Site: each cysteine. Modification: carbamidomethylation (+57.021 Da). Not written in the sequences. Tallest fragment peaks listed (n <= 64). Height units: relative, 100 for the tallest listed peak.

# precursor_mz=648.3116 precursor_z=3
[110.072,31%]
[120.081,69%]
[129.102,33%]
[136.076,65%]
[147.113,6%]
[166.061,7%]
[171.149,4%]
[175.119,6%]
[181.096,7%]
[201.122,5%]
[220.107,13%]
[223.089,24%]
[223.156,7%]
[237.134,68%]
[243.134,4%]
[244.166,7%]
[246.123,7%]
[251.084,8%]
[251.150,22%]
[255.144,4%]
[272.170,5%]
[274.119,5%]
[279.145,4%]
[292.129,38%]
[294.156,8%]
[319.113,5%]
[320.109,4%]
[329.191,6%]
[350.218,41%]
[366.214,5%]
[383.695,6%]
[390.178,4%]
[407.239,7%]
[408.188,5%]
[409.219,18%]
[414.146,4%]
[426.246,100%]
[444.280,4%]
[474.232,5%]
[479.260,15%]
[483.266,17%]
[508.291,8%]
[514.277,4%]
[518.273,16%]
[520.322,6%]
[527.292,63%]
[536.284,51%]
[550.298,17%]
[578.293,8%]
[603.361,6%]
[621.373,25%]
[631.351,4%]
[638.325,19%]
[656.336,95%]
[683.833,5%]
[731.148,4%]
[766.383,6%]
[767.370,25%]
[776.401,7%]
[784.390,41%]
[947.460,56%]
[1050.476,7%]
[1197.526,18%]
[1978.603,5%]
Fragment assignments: 175.119: y1; 272.170: y2; 329.191: y3; 426.246: y4; 527.292: y5; 656.336: y6; 784.390: y7; 947.460: y8; 474.232: y8(2+); 255.144: y2-NH3; 409.219: y4-NH3; 638.325: y6-H2O; 766.383: y7-H2O; 767.370: y7-NH3; 383.695: y7-H2O(2+); 292.129: YQ internal; 120.081: imm F; 136.076: imm Y
Candidate: Q(deam)QFRKFCYQETPGPR - 65% / QQ(deam)FRKFCYQETPGPR - 35%
Localization is not certain.
Protein match: Zinc finger protein 397 (ZNF397, Q8NF99) | Taxon: Homo sapiens

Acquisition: The analysed material came from Homo sapiens. Protease used: trypsin. Fragmentation mode: HCD.